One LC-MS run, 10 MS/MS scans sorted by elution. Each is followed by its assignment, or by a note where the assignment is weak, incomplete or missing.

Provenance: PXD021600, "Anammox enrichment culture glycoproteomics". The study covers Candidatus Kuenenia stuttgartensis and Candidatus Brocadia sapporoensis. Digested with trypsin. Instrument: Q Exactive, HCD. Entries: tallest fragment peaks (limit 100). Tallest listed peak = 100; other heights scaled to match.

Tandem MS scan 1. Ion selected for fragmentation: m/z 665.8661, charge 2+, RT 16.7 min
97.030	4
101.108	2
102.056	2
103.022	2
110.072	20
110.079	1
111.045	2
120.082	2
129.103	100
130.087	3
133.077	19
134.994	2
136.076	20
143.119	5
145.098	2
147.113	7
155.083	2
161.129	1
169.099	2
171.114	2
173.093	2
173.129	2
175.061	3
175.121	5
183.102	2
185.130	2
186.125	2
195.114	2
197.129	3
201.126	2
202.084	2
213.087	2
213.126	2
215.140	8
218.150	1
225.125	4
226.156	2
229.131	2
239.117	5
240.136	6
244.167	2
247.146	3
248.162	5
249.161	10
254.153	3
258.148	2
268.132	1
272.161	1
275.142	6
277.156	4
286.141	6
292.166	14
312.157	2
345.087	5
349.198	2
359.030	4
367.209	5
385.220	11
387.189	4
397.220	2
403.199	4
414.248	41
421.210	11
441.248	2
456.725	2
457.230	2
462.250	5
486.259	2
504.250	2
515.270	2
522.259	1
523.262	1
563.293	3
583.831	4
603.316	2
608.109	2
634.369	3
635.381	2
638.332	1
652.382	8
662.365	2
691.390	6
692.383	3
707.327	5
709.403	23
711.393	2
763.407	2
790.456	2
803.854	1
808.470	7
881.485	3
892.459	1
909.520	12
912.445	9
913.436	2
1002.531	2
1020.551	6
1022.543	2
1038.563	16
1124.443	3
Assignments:
m/z 101.108: K immonium
m/z 102.056: E immonium
m/z 110.072: H immonium
m/z 129.103: y1-H2O
m/z 130.087: y1-NH3
m/z 136.076: Y immonium
m/z 147.113: y1
m/z 240.136: int. TVG-H2O
m/z 248.162: y2
m/z 254.153: int. VGP
m/z 258.148: int. TVG
m/z 275.142: b2-NH3
m/z 292.166: b2
m/z 367.209: y3-H2O
m/z 385.220: y3
m/z 387.189: int. ETVG
m/z 403.199: b3-H2O
m/z 421.210: b3
m/z 504.250: b4-H2O
m/z 522.259: b4
m/z 523.262: b4 isotope
m/z 583.831: y11++
m/z 603.316: b5-H2O
m/z 634.369: y6-H2O
m/z 652.382: y6
m/z 691.390: y7-H2O
m/z 692.383: y7-NH3
m/z 709.403: y7
m/z 790.456: y8-H2O
m/z 808.470: y8
m/z 909.520: y9
m/z 1020.551: y10-H2O
m/z 1038.563: y10
Best hit: YKETVGPGLHTK as its M+1 isotope (99%)
Formula: C60H96N16O18

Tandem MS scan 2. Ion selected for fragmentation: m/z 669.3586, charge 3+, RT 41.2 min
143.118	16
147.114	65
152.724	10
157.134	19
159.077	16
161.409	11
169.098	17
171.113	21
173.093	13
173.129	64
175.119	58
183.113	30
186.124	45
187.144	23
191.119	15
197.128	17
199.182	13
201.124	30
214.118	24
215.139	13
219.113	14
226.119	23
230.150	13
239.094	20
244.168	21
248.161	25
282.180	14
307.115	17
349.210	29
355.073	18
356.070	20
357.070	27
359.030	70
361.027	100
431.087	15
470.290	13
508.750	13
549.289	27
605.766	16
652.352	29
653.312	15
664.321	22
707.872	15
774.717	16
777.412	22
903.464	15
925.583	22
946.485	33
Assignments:
m/z 147.114: y1
m/z 173.129: a2
m/z 183.113: b2-H2O
m/z 201.124: b2
m/z 230.150: y2-H2O
m/z 244.168: a3
m/z 248.161: y2
m/z 349.210: y3
m/z 549.289: y5
m/z 664.321: y6
m/z 777.412: y7
m/z 946.485: y17++
Best hit: ISADKEREVTVLDAETTK as its M+1 isotope (90%)
Formula: C84H145N23O33

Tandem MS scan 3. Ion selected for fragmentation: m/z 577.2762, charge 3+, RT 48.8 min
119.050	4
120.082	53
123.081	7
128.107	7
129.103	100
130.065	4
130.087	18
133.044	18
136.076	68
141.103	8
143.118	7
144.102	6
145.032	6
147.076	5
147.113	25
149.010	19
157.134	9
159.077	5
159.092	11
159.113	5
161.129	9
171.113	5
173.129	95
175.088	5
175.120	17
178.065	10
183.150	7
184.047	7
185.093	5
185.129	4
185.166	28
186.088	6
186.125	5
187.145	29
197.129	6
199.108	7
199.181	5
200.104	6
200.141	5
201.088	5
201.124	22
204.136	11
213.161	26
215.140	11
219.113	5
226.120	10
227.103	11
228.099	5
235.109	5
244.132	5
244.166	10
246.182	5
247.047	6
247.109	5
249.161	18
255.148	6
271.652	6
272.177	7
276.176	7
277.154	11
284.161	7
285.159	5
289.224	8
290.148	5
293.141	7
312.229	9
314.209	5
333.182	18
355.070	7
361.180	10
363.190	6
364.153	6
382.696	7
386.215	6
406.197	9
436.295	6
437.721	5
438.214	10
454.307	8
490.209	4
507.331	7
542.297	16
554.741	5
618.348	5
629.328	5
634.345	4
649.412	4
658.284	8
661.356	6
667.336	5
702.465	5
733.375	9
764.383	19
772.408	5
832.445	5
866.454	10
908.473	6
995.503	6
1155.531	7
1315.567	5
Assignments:
m/z 120.082: F immonium
m/z 129.103: y1-H2O
m/z 130.087: y1-NH3
m/z 133.044: C(cam) immonium
m/z 147.113: y1
m/z 173.129: a2
m/z 201.124: b2
m/z 284.161: b3-H2O
m/z 289.224: y2
m/z 436.295: y3
m/z 507.331: y4
m/z 649.412: y6
m/z 658.284: y11++
m/z 866.454: y8
m/z 995.503: y9
m/z 1155.531: y10
m/z 1315.567: y11
Best hit: SITLC(cam)C(cam)EGC(cam)AAAFK(me)K (75%)

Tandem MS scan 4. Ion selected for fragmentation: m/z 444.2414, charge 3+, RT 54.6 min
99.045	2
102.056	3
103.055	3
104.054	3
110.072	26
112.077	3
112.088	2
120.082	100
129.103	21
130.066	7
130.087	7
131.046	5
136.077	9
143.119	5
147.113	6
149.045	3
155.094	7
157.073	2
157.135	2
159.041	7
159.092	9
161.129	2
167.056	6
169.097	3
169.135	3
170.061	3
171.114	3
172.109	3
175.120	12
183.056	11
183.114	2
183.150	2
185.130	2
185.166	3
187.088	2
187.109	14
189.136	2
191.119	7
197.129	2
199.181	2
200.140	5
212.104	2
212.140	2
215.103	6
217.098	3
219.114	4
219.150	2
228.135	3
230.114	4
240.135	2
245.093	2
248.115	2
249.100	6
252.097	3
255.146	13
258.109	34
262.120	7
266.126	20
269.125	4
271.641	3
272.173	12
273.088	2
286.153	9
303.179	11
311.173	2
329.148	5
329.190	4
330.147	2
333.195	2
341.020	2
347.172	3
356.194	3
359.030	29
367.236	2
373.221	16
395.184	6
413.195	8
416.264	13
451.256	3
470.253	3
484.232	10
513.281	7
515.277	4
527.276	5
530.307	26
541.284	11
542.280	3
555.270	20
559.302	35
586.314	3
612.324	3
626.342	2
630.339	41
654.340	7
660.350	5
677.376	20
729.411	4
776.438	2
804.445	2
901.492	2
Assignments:
m/z 110.072: H immonium
m/z 120.082: F immonium
m/z 172.109: y1-NH3
m/z 189.136: y1
m/z 248.115: b2-H2O
m/z 249.100: b2-NH3
m/z 266.126: b2
m/z 286.153: y2-NH3
m/z 303.179: y2
m/z 347.172: int. QFA
m/z 395.184: b3-H2O
m/z 413.195: b3
m/z 416.264: y3
m/z 484.232: b4
m/z 513.281: y4-NH3
m/z 527.276: a5
m/z 530.307: y4
m/z 555.270: b5
m/z 626.342: a6
m/z 654.340: b6
m/z 660.350: y5-NH3
m/z 677.376: y5
m/z 776.438: y6
m/z 901.492: y8-NH3
Best hit: HQFAAVFNINR(me) (90%)
Formula: C61H91N19O15

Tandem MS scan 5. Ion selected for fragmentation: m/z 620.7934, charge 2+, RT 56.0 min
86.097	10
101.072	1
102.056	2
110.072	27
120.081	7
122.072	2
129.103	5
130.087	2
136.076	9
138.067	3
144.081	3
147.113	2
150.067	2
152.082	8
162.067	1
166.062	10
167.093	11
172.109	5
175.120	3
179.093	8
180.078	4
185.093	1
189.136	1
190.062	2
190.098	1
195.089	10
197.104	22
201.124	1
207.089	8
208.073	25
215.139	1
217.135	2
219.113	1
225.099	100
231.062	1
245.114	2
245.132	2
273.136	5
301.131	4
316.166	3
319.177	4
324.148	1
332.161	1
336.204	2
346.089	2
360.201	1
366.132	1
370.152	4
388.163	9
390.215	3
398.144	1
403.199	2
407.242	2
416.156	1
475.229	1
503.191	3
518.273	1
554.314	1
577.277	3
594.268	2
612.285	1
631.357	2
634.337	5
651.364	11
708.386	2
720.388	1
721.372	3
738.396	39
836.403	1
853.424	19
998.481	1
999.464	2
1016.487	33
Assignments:
m/z 110.072: H immonium
m/z 120.081: F immonium
m/z 136.076: Y immonium
m/z 172.109: y1-NH3
m/z 185.093: int. SP
m/z 189.136: y1
m/z 197.104: a2
m/z 207.089: b2-H2O
m/z 217.135: int. PF-CO
m/z 219.113: int. FA
m/z 225.099: b2
m/z 245.132: int. PF
m/z 273.136: int. HY-CO
m/z 301.131: int. HY
m/z 316.166: int. PFA
m/z 319.177: y2-NH3
m/z 332.161: int. SPF
m/z 336.204: y2
m/z 366.132: int. YDS
m/z 370.152: b3-H2O
m/z 388.163: b3
m/z 390.215: y3-NH3
m/z 403.199: int. SPFA
m/z 407.242: y3
m/z 416.156: int. HYD
m/z 503.191: b4
m/z 554.314: y4
m/z 577.277: y9++
m/z 612.285: precursor-NH3++
m/z 634.337: y5-NH3
m/z 651.364: y5
m/z 720.388: y6-H2O
m/z 721.372: y6-NH3
m/z 738.396: y6
m/z 836.403: y7-NH3
m/z 853.424: y7
m/z 998.481: y8-H2O
m/z 999.464: y8-NH3
m/z 1016.487: y8
Best hit: SHYDSPFAFR(me) (90%)
Formula: C58H77N15O16

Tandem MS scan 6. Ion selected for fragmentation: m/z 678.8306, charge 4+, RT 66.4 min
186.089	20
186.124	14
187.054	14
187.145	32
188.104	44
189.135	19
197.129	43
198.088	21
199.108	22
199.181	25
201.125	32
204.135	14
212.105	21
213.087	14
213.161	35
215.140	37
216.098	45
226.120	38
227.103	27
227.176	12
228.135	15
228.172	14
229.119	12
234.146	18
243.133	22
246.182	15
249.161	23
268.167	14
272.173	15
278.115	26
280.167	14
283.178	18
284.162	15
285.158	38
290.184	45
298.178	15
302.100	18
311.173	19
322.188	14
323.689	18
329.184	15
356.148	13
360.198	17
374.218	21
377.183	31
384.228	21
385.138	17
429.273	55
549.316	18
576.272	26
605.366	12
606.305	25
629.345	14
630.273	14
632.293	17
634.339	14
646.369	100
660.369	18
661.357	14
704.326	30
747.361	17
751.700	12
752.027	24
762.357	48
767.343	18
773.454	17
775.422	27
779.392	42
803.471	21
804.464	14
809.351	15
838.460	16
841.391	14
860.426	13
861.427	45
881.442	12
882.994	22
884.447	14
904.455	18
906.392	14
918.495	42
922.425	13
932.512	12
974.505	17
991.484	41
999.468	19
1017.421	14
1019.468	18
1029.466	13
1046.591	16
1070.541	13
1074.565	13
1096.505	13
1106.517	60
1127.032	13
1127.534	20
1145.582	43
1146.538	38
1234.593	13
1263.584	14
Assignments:
m/z 188.104: a2
m/z 198.088: b2-H2O
m/z 216.098: b2
m/z 311.173: b3-H2O
m/z 322.188: y2
m/z 323.689: y5++
m/z 329.184: b3
m/z 356.148: int. EPE
m/z 549.316: y4
m/z 629.345: y5-NH3
m/z 646.369: y5
m/z 751.700: y18+++
m/z 904.455: y7
m/z 991.484: y8
m/z 1106.517: y9
m/z 1127.032: y18++
m/z 1127.534: y18++ isotope
Best hit: NTLEPEEHHFELKDSEEPNLFR as its M+2 isotope (99%)
Formula: C119H176N32O41

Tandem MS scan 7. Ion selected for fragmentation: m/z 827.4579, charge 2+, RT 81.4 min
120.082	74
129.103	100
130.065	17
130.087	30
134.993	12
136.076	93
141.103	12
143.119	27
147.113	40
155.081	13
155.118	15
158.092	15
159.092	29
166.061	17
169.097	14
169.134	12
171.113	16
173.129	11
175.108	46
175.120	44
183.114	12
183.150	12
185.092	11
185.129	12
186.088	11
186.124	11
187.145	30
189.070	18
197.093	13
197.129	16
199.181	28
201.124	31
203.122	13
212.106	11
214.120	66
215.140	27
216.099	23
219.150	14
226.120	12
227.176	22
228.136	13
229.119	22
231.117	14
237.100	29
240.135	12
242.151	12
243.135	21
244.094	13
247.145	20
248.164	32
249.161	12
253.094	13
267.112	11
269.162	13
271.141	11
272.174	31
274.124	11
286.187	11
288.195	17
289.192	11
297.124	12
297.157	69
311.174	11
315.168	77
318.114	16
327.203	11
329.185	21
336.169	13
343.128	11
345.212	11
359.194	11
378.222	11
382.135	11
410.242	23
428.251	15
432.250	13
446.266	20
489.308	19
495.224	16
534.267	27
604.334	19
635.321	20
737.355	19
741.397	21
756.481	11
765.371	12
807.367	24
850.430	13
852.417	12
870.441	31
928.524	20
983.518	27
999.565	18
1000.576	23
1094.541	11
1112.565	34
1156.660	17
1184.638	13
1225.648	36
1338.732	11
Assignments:
m/z 129.103: y1-H2O
m/z 130.087: y1-NH3
m/z 147.113: y1
m/z 186.124: a2
m/z 197.093: b2-NH3
m/z 214.120: b2
m/z 248.164: y2
m/z 297.157: b3-H2O
m/z 311.174: int. NTL-H2O
m/z 315.168: b3
m/z 329.185: int. NTL
m/z 359.194: y3-NH3
m/z 382.135: int. EHD
m/z 410.242: b4-H2O
m/z 428.251: b4
m/z 489.308: y4
m/z 495.224: int. IEHD
m/z 604.334: y5
m/z 741.397: y6
m/z 852.417: y7-H2O
m/z 870.441: y7
m/z 983.518: y8
m/z 1112.565: y9
m/z 1225.648: y10
m/z 1338.732: y11
Best hit: VNTLLEIEHDLQTK as its M+1 isotope (90%)
Formula: C72H121N19O25

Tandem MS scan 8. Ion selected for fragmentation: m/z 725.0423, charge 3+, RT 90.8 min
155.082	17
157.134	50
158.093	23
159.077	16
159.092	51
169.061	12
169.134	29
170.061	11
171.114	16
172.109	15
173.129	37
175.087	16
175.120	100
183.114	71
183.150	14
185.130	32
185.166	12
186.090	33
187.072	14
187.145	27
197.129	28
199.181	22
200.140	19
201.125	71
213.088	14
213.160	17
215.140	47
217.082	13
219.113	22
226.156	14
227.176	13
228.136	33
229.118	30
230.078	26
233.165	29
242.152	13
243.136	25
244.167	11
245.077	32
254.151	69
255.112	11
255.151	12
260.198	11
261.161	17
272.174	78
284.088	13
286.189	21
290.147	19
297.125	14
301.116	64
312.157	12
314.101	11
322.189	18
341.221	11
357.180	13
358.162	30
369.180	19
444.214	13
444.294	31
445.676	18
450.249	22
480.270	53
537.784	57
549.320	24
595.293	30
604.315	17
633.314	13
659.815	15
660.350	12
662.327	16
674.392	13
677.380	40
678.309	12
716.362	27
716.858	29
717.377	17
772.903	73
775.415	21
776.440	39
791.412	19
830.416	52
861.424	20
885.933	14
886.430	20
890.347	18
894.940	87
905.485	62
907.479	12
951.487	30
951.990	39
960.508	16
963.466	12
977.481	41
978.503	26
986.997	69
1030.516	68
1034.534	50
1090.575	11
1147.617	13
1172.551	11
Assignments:
m/z 158.093: y1-NH3
m/z 173.129: a2
m/z 175.120: y1
m/z 183.114: b2-H2O
m/z 201.125: b2
m/z 244.167: a3
m/z 254.151: b3-H2O
m/z 358.162: int. IED
m/z 480.270: y8++
m/z 537.784: y9++
m/z 595.293: y10++
m/z 659.815: y11++
m/z 674.392: y6
m/z 716.362: y12++
m/z 716.858: y12++ isotope
m/z 772.903: y13++
m/z 830.416: y14++
m/z 885.933: y15-H2O++
m/z 886.430: y15-NH3++
m/z 894.940: y15++
m/z 951.487: y16++
m/z 951.990: y16++ isotope
m/z 986.997: y17++
m/z 1030.516: y18++
m/z 1172.551: y10-NH3
Best hit: ISAIEDIIEDDRETE(me)ALAR (30%); or ISAIEDIIEDDR(me)ETEALAR (10%)
Positional isomers that this scan does not fully resolve.

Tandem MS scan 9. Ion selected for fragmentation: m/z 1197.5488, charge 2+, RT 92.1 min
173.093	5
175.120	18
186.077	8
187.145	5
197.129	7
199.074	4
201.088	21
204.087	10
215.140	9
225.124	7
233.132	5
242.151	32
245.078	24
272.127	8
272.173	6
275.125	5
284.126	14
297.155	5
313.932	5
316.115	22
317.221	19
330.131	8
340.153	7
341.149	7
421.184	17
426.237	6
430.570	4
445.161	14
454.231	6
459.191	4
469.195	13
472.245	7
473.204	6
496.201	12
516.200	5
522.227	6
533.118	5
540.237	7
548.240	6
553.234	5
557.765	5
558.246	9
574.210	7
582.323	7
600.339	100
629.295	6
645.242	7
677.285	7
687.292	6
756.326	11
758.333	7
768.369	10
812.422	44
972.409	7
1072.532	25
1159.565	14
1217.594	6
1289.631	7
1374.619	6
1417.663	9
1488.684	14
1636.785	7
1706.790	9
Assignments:
m/z 173.093: int. EA-CO
m/z 201.088: int. EA
m/z 215.140: a2
m/z 225.124: b2-H2O
m/z 245.078: int. DE
m/z 272.127: int. AEA
m/z 284.126: int. DPA
m/z 316.115: int. DEA
m/z 317.221: y3
m/z 330.131: int. EAE
m/z 340.153: b3-H2O
m/z 341.149: int. PADG
m/z 445.161: int. DEAE
m/z 454.231: int. PADGL
m/z 469.195: b4-H2O
m/z 473.204: int. PYPD
m/z 540.237: b5-H2O
m/z 553.234: int. PDPADG
m/z 558.246: b5
m/z 582.323: y6-H2O
m/z 600.339: y6
m/z 687.292: b6
m/z 758.333: b7
m/z 812.422: y8
m/z 1072.532: y10
m/z 1159.565: y11
m/z 1417.663: y13
m/z 1488.684: y14
m/z 1706.790: y16
Best hit: EIDEAEAFAEESPYPDPADGLK as its M+1 isotope (90%)
Formula: C105H153N23O41

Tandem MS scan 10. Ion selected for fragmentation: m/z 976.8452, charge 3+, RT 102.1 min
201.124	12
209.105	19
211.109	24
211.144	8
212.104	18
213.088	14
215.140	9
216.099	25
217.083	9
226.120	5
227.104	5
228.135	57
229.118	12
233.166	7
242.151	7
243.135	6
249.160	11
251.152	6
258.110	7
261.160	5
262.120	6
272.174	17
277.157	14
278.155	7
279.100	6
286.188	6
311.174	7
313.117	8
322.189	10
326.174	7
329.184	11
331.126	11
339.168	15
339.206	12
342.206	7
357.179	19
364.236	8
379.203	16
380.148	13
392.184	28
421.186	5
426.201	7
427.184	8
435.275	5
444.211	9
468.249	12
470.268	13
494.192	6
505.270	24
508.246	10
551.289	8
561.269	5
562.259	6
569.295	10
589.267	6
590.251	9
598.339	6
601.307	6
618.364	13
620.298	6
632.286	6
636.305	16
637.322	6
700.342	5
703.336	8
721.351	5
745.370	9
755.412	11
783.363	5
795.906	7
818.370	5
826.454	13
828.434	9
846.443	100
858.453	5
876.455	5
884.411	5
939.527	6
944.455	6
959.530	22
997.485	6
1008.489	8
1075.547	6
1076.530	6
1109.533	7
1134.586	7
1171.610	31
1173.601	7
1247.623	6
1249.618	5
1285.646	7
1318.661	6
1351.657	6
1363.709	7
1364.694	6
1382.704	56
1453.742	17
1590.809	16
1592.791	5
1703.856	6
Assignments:
m/z 201.124: int. ID-CO
m/z 209.105: int. HA
m/z 211.109: b2-NH3
m/z 211.144: int. IP
m/z 212.104: int. PN
m/z 213.088: int. PD
m/z 216.099: int. NT
m/z 217.083: int. TD
m/z 228.135: b2
m/z 229.118: int. ID
m/z 242.151: int. IQ
m/z 249.160: int. YI-CO
m/z 251.152: int. IH
m/z 258.110: int. QE
m/z 277.157: int. YI
m/z 278.155: y2
m/z 279.100: int. DY
m/z 311.174: b3-H2O
m/z 313.117: int. NTD-H2O
m/z 322.189: int. IHA
m/z 326.174: int. PDI
m/z 329.184: b3
m/z 331.126: int. NTD
m/z 339.206: int. PIQ
m/z 342.206: int. IDL
m/z 364.236: int. LIH
m/z 379.203: y3
m/z 380.148: int. TDY
m/z 392.184: int. DYI
m/z 426.201: b4-H2O
m/z 427.184: b4-NH3
m/z 435.275: int. LIHA
m/z 444.211: b4
m/z 468.249: int. PIQE
m/z 494.192: int. NTDY
m/z 505.270: int. YIDL
m/z 508.246: y4
m/z 569.295: int. PIQET
m/z 589.267: b5-H2O
m/z 590.251: b5-NH3
m/z 636.305: y5
m/z 700.342: int. PIQETM
m/z 703.336: b6-NH3
m/z 795.906: y14++
m/z 828.434: y7-H2O
m/z 846.443: y7
m/z 959.530: y8
m/z 1171.610: y10
m/z 1285.646: y11
m/z 1364.694: y12-H2O
m/z 1382.704: y12
m/z 1453.742: y13
m/z 1590.809: y14
Best hit: LNTDYIDLYLIHAPNPDIPIQETMK as its M+1 isotope (99%)
Formula: C133H207N31O41S